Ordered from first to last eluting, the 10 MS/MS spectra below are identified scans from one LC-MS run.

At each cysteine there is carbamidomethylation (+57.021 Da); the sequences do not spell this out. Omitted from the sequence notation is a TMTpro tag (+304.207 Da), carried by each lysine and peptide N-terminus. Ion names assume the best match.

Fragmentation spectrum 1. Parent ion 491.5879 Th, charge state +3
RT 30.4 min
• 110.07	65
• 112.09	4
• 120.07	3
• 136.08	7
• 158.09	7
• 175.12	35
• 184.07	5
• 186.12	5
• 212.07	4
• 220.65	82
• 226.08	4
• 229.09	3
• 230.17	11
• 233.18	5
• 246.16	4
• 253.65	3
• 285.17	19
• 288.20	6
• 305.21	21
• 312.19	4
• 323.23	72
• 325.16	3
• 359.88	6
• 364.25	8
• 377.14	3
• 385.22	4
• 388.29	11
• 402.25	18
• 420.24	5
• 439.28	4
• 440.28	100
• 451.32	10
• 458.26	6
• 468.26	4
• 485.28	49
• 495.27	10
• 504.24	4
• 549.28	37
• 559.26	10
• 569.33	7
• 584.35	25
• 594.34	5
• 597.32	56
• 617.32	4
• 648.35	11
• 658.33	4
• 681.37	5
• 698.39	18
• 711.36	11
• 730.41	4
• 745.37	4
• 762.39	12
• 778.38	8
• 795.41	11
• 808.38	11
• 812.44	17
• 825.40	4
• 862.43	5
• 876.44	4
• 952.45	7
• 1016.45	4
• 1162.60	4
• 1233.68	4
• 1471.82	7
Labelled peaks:
175.12	y1 +R
288.20	y2 +I
402.25	y3 +N
549.28	y4 +M[Oxidation]
648.35	y5 +V
762.39	y6 +N
876.44	y7 +N
597.32	b2 +YE
711.36	b3 +N
825.40	b4 +N
158.09	y1-NH3
385.22	y3-NH3
485.28	y4-CH4SO
584.35	y5-CH4SO
698.39	y6-CH4SO
745.37	y6-NH3
812.44	y7-CH4SO
808.38	b4-NH3
440.28	a1
569.33	a2
112.09	imm(R-NH3)
136.08	imm(Y)
305.21	whole tag
Putative peptide: YENNVM[Oxidation]NIR
Estimated probability: 99%
Other candidates: none in contention

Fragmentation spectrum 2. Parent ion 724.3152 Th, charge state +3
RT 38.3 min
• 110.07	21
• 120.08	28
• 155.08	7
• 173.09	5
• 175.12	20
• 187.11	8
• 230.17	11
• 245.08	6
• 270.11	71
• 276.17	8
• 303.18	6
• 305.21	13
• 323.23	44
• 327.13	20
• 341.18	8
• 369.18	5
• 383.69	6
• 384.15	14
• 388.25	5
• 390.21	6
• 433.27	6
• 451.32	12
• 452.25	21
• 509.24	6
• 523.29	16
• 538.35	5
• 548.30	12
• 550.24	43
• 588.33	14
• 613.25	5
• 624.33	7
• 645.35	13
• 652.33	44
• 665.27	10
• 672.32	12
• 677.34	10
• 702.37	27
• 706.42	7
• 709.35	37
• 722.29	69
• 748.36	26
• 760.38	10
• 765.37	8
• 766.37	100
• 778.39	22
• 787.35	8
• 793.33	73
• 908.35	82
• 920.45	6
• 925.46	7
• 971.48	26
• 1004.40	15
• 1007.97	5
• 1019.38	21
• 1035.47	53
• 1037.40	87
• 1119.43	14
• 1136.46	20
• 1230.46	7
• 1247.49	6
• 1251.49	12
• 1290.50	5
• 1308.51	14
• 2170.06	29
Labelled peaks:
175.12	y1 +R
303.18	y3 +GA
390.21	y4 +S
550.24	y5 +C
665.27	y6 +D
722.29	y7 +G
793.33	y8 +A
908.35	y9 +D
1037.40	y10 +E
1136.46	y11 +V
1251.49	y12 +D
1308.51	y13 +G
452.25	b1 +M[Oxidation]
523.29	b2 +A
652.33	b3 +E
709.35	b4 +G
766.37	b5 +G
920.45	b7 +PG
1035.47	b8 +D
1019.38	y10-H2O
1119.43	y11-NH3
1290.50	y13-H2O
588.33	b3-CH4SO
645.35	b4-CH4SO
702.37	b5-CH4SO
748.36	b5-H2O
971.48	b8-CH4SO
624.33	a3
155.08	int GP
245.08	int ED
270.11	int PGD
327.13	int GPGD
369.18	int PGDV
613.25	int PGDVED
305.21	whole tag
Putative peptide: M[Oxidation]AEGGPGDVEDAGDCSGAR
Estimated probability: 99%
Other candidates: none in contention

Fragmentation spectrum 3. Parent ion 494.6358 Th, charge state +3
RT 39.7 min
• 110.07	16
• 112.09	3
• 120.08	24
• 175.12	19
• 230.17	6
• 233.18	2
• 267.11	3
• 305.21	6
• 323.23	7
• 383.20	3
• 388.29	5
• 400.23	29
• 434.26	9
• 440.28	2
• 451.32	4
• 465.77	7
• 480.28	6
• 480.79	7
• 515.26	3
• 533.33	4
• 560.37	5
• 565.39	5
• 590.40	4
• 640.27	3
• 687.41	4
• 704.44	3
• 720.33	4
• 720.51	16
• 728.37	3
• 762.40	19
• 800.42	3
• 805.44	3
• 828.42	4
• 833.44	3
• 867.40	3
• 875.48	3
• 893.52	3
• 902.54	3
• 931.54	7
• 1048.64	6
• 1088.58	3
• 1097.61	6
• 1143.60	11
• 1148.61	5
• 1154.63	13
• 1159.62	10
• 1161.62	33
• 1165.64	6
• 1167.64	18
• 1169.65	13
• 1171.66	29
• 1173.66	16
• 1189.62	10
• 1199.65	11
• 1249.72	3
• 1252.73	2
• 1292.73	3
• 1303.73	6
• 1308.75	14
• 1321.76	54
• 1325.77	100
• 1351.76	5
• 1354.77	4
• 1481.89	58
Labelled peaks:
175.12	y1 +R
720.51	y3 +LK
1048.64	y6 +VND
434.26	b1 +E
533.33	b2 +V
762.40	b4 +ND
875.48	b5 +L
590.40	y2-NH3
1481.89	parent
112.09	imm(R-NH3)
305.21	whole tag
Putative peptide: EVNDLKR
Estimated probability: 90%
Other candidates: none in contention

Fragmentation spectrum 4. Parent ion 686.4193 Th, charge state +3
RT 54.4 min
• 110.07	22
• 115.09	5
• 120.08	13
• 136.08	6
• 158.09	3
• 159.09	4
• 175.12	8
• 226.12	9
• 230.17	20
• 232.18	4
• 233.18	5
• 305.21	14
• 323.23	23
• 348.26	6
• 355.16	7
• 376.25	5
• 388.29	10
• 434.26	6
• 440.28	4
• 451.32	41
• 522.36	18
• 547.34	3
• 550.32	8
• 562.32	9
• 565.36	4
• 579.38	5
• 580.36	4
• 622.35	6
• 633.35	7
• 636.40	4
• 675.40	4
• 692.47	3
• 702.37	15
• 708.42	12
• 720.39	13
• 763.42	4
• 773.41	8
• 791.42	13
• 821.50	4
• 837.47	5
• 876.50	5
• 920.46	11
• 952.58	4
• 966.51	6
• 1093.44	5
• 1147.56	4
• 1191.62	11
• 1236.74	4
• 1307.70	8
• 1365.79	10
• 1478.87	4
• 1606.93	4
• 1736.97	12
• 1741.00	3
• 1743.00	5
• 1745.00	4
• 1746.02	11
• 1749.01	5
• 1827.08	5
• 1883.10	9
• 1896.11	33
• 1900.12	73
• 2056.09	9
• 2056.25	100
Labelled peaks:
451.32	y1 +K
579.38	y2 +Q
692.47	y3 +I
821.50	y4 +E
434.26	b1 +E
547.34	b2 +L
675.40	b3 +Q
1236.74	b5 +KE
1365.79	b6 +E
1478.87	b7 +I
1606.93	b8 +Q
305.21	whole tag
Putative peptide: ELQKEEIQK
Estimated probability: 90%
Other candidates: none in contention

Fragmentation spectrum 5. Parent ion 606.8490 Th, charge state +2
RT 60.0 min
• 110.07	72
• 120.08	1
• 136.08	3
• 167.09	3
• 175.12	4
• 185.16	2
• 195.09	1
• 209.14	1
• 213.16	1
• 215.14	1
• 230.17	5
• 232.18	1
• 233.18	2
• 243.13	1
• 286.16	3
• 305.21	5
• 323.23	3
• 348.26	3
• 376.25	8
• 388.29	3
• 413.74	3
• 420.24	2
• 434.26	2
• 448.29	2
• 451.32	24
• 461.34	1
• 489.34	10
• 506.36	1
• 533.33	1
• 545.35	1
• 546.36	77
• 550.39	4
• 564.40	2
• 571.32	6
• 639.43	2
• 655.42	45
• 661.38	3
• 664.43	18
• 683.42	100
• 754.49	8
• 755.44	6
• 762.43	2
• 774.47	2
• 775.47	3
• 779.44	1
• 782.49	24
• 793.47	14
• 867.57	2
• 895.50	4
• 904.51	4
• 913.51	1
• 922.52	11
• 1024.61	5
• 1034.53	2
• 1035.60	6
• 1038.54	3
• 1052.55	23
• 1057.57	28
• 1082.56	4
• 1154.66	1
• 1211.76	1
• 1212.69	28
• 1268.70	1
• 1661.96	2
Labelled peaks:
175.12	y1 +R
420.24	b1 +D
533.33	b2 +L
661.38	b3 +Q
774.47	b4 +I
1212.69	parent
136.08	imm(Y)
305.21	whole tag
Putative peptide: DLQIYTR
Estimated probability: 90%
Other candidates: none in contention

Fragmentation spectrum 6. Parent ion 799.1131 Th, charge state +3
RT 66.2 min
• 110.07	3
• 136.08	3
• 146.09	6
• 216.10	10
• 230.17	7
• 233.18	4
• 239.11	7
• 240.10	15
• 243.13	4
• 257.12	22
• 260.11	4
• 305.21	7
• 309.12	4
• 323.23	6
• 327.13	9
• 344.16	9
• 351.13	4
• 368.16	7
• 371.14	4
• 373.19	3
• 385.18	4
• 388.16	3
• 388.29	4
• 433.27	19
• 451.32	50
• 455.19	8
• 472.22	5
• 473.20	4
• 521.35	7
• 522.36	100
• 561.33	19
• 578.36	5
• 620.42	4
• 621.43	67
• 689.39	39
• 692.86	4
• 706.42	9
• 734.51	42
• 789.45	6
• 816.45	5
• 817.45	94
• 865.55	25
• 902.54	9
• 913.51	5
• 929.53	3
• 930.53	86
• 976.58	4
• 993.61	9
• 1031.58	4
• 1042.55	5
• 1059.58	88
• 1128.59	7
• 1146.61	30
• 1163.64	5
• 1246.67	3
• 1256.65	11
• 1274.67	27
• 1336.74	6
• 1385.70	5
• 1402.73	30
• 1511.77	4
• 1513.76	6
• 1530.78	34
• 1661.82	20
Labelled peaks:
451.32	y1 +K
522.36	y2 +A
621.43	y3 +V
734.51	y4 +L
865.55	y5 +M
993.61	y6 +Q
433.27	b1 +Q
561.33	b2 +Q
689.39	b3 +Q
817.45	b4 +Q
930.53	b5 +I
1059.58	b6 +E
1146.61	b7 +S
1274.67	b8 +Q
1402.73	b9 +Q
1530.78	b10 +Q
1661.82	b11 +M
976.58	y6-NH3
913.51	b5-NH3
1042.55	b6-NH3
1128.59	b7-H2O
1256.65	b8-H2O
1385.70	b9-NH3
1513.76	b10-NH3
789.45	a4
902.54	a5
1031.58	a6
1246.67	a8
216.10	int SQ
243.13	int IE
257.12	int QQ
260.11	int QM
344.16	int SQQ
373.19	int QML
385.18	int QQQ
388.16	int QQM
472.22	int SQQQ
473.20	int ESQQ
305.21	whole tag
Putative peptide: QQQQIESQQQMLVAK
Estimated probability: 99%
Other candidates: none in contention

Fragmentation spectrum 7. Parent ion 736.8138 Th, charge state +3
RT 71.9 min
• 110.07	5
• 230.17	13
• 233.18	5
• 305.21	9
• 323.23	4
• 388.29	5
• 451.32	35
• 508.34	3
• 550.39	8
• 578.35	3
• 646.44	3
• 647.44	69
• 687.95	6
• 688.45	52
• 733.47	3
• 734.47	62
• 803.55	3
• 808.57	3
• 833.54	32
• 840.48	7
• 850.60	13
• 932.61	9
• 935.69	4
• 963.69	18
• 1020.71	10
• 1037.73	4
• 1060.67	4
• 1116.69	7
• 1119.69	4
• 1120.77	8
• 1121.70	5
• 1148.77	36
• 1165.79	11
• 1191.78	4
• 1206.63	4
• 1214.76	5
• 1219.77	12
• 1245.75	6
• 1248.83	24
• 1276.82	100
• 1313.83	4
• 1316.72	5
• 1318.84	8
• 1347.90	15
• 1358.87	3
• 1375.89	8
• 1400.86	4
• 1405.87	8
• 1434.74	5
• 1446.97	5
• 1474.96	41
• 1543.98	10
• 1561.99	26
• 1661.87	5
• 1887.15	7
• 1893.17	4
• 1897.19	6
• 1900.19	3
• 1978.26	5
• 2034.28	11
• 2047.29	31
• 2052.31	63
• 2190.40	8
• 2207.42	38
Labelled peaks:
451.32	y1 +K
550.39	y2 +V
647.44	y3 +P
734.47	y4 +S
833.54	y5 +V
932.61	y6 +V
1060.67	y7 +Q
1245.75	y9 +GQ
850.60	b2 +KL
963.69	b3 +L
1020.71	b4 +G
1148.77	b5 +Q
1276.82	b6 +Q
1375.89	b7 +V
688.45	b7(2+)
1474.96	b8 +V
1561.99	b9 +S
1358.87	b7-NH3
1543.98	b9-H2O
935.69	a3
1120.77	a5
1248.83	a6
1347.90	a7
1446.97	a8
305.21	whole tag
Putative peptide: KLLGQQVVSPVK
Estimated probability: 99%
Other candidates: none in contention

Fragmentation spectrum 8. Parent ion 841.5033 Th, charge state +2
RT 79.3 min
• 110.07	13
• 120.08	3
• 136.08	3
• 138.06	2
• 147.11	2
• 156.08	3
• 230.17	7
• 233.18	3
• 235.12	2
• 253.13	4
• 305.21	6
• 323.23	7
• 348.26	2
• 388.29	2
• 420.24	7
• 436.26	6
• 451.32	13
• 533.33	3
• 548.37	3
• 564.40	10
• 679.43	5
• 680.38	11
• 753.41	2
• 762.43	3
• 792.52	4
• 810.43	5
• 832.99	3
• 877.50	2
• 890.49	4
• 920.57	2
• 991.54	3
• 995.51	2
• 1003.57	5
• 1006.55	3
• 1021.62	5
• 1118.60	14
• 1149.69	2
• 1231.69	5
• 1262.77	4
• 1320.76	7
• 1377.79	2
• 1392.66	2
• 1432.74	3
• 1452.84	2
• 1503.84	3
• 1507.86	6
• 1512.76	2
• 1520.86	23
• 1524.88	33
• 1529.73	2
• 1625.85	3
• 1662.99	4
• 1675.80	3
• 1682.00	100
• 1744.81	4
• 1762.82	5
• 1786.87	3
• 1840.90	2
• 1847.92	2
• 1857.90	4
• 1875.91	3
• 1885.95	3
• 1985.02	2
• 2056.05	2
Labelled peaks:
451.32	y1 +K
564.40	y2 +L
679.43	y3 +D
792.52	y4 +L
920.57	y5 +Q
1021.62	y6 +T
1149.69	y7 +Q
1262.77	y8 +L
420.24	b1 +D
533.33	b2 +L
762.43	b4 +QT
890.49	b5 +Q
1003.57	b6 +L
1118.60	b7 +D
1231.69	b8 +L
832.99	parent-NH3(2+)
1682.00	parent
305.21	whole tag
Putative peptide: DLQTQLDLK
Estimated probability: 99%
Other candidates: none in contention

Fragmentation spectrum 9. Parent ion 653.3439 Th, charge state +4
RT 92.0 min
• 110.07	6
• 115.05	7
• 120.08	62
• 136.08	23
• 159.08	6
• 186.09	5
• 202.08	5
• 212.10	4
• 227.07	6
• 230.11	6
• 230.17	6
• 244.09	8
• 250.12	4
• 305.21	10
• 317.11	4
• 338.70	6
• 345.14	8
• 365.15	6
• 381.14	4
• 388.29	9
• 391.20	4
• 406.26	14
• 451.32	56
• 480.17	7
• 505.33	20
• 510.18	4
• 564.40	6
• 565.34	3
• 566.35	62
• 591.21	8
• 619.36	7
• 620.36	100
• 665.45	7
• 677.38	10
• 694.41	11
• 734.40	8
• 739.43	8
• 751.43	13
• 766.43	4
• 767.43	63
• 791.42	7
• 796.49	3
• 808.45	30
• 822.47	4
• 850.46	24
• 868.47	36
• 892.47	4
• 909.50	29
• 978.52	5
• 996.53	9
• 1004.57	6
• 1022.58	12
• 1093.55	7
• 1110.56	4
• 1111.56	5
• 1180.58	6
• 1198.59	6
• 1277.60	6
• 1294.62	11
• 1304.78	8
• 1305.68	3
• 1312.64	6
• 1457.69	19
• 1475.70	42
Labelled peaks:
451.32	y1 +K
566.35	y2 +D
694.41	y3 +Q
751.43	y4 +G
808.45	y5 +G
909.50	y6 +T
1022.58	y7 +L
406.26	b1 +T
505.33	b2 +V
620.36	b3 +D
767.43	b4 +F
868.47	b5 +T
996.53	b6 +Q
1111.56	b7 +D
1198.59	b8 +S
1312.64	b9 +N
1475.70	b10 +Y
677.38	y3-NH3
338.70	y3-H2O(2+)
734.40	y4-NH3
791.42	y5-NH3
892.47	y6-NH3
1004.57	y7-H2O
850.46	b5-H2O
978.52	b6-H2O
1093.55	b7-H2O
1180.58	b8-H2O
1294.62	b9-H2O
1457.69	b10-H2O
739.43	a4
1305.68	parent(2+)
115.05	int GG
159.08	int TG
186.09	int GQ
202.08	int SN
212.10	int TQ-H2O
230.11	int TQ
244.09	int QD
317.11	int DSN
345.14	int TQD
365.15	int SNY
391.20	int NYL
480.17	int DSNY
120.08	imm(F)
136.08	imm(Y)
305.21	whole tag
Putative peptide: TVDFTQDSNYLLTGGQDK
Estimated probability: 99%
Other candidates: none in contention

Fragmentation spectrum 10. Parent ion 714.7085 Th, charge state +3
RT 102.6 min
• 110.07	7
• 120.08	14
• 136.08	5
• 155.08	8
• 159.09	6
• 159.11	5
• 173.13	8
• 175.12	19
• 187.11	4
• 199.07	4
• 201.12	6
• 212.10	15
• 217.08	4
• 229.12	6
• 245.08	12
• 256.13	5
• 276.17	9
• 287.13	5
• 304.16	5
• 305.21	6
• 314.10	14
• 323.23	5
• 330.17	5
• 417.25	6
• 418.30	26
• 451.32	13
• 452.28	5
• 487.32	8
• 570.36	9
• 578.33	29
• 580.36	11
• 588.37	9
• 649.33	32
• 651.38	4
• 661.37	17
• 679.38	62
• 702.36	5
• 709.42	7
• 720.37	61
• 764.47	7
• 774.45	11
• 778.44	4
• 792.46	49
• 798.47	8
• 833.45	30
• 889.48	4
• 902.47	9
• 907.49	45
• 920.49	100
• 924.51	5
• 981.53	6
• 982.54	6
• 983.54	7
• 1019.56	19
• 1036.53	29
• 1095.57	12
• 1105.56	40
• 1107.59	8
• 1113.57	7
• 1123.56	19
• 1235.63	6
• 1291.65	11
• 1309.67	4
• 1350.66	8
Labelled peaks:
175.12	y1 +R
304.16	y2 +E
417.25	y3 +I
649.33	y5 +TM
720.37	y6 +A
833.45	y7 +L
920.49	y8 +S
1019.56	y9 +V
1235.63	y11 +ES
1350.66	y12 +D
418.30	b1 +L
578.33	b2 +C
679.38	b3 +T
792.46	b4 +L
907.49	b5 +D
1036.53	b6 +E
1123.56	b7 +S
1309.67	b9 +VS
287.13	y2-NH3
702.36	y6-H2O
902.47	y8-H2O
661.37	b3-H2O
774.45	b4-H2O
889.48	b5-H2O
1105.56	b7-H2O
1291.65	b9-H2O
651.38	a3
764.47	a4
1095.57	a7
159.11	int SV-CO
173.13	int SL-CO
187.11	int SV
199.07	int ES-H2O
201.12	int SL
217.08	int ES
229.12	int LD
245.08	int DE
330.17	int TLD
305.21	whole tag
Putative peptide: LCTLDESVSLATMIER
Estimated probability: 99%
Other candidates: none in contention

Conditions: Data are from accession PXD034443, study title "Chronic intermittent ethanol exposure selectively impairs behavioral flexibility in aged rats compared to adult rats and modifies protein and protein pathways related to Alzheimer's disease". Origin (species): Rattus norvegicus. Sample details: material: hippocampus; time: young adult (8 weeks old at start); tmt mix: ethanol gavage and water gavage rats; fraction: 1. The protein sample was treated with trypsin for digestion. Source instrument: Q Exactive HF.